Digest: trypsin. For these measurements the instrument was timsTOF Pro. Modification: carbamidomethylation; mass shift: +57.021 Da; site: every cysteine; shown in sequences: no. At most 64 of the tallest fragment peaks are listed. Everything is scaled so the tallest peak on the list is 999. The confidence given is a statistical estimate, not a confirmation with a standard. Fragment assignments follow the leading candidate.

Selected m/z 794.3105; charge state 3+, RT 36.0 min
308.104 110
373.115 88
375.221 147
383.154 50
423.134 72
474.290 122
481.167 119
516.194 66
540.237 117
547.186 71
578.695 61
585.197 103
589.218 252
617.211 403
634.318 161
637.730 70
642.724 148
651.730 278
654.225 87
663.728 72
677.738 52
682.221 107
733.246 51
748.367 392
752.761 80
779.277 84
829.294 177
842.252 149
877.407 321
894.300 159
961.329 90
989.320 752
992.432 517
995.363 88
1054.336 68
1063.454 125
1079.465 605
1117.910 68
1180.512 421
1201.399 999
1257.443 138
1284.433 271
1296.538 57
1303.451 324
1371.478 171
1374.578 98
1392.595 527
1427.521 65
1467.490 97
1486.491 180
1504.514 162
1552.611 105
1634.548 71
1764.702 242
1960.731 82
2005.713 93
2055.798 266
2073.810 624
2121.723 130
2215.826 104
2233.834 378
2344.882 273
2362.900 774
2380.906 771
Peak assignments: b_2+ at 308.10; internal PDC at 373.12; y_3+ at 375.22; b_3+ at 423.13; y_4+ at 474.29; internal PDTSD at 516.19; y_9++ at 540.24; internal PDCPD at 585.20; a_5+ at 589.22; b_5+ at 617.21; y_5+ at 634.32; b_11-H2O++ at 642.72; b_11++ at 651.73; y_6+ at 748.37; b_13++ at 752.76; b_7+ at 829.29; y_7+ at 877.41; a_8+ at 961.33; b_8+ at 989.32; y_8+ at 992.43; y_9+ at 1079.47; b_19++ at 1117.91; y_10+ at 1180.51; b_10+ at 1201.40; b_11-H2O+ at 1284.43; b_12-H2O+ at 1371.48; y_12-H2O+ at 1374.58; y_12+ at 1392.60; b_13-H2O+ at 1486.49; b_13+ at 1504.51; y_13+ at 1552.61; y_15+ at 1764.70; y_18-H2O+ at 2055.80; y_18+ at 2073.81; b_18+ at 2121.72; y_19-H2O+ at 2215.83; y_19+ at 2233.83; precursor+ at 2380.91
Putative peptide: FCDGHPDCPDTSDENCVDLK
Probability: 99%
Backbone bonds with an ion: 16 of 19
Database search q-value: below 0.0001
Observed mass: 2379.910 Da
Stretches of unproven order: G4-H5, P6-D7, P9-D10